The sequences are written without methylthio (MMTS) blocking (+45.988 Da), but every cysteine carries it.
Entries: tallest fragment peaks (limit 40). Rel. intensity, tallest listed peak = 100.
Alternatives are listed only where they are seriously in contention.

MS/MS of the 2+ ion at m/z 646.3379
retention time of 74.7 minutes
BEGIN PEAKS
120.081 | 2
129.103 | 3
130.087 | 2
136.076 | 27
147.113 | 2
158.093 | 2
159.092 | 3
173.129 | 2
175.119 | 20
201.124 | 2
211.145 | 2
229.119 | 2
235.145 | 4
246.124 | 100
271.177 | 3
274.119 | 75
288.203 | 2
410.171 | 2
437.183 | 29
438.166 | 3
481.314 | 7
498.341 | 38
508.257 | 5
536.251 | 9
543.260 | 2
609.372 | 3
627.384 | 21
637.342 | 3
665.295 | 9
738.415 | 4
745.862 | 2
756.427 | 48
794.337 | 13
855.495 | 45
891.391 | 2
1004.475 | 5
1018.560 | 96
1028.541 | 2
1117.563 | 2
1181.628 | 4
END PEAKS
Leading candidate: none found
Precursor neutral mass: 1290.661 Da

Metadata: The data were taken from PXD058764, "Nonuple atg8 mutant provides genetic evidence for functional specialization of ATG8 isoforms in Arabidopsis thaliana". Sampled organism(s): Arabidopsis thaliana. Experimental condition: strain: Col-0; material: seedlings, 7-day-old; extract: streptavidin pull-down of biotinylated proteins, on-bead trypsin digest. Protein cleavage by trypsin. For these measurements the instrument was Orbitrap Exploris 480 and fragmentation was done by HCD.